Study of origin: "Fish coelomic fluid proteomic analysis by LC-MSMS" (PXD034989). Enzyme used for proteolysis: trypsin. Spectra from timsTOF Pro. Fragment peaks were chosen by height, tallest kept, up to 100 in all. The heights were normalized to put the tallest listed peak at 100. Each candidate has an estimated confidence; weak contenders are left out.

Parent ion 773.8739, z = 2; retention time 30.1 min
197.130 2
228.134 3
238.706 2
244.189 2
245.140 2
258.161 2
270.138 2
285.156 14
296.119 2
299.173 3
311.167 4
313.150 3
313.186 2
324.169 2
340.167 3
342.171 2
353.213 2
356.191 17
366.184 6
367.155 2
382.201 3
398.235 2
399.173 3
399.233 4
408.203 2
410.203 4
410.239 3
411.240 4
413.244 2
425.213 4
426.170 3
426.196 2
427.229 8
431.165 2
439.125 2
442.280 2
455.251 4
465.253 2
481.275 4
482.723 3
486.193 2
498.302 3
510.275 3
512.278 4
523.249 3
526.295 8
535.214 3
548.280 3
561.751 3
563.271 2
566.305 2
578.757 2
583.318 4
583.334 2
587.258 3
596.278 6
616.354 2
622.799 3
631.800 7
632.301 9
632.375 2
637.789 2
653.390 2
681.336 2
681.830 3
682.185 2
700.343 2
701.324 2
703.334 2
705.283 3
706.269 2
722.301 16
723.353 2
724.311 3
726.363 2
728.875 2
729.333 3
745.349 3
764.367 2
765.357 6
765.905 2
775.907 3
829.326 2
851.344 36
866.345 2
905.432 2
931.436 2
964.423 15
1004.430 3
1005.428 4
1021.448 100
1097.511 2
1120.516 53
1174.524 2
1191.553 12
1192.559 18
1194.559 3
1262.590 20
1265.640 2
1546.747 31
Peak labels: 425.213 -> y3 +YSR | 722.301 -> y5 +C(+57.02)H | 851.344 -> y6 +E | 964.423 -> y7 +I | 1021.448 -> y8 +G | 1120.516 -> y9 +V | 1191.553 -> y10 +A | 596.278 -> y10^2 | 1262.590 -> y11 +A | 631.800 -> y11^2 | 681.336 -> y12^2 +V | 285.156 -> b3 +ANV | 356.191 -> b4 +A | 427.229 -> b5 +A | 526.295 -> b6 +V | 583.318 -> b7 +G | 1004.430 -> y8-NH3 | 1174.524 -> y10-NH3 | 622.799 -> y11-H2O^2 | 410.203 -> b5-NH3 | 399.233 -> a5 | 498.302 -> a6 | 765.357 -> p-NH3^2 | 1546.747 -> p | 228.134 -> int(AVG) | 632.301 -> y11^2 isotope
Best candidate: ANVAAVGIEC(+57.02)HYSR
Conf.: almost certain
PTMs: carbamidomethylation on C10
Theoretical neutral mass: 1545.7358 Da
Bonds covered: 9 of 13
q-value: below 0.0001
Neutral mass: 1545.733 Da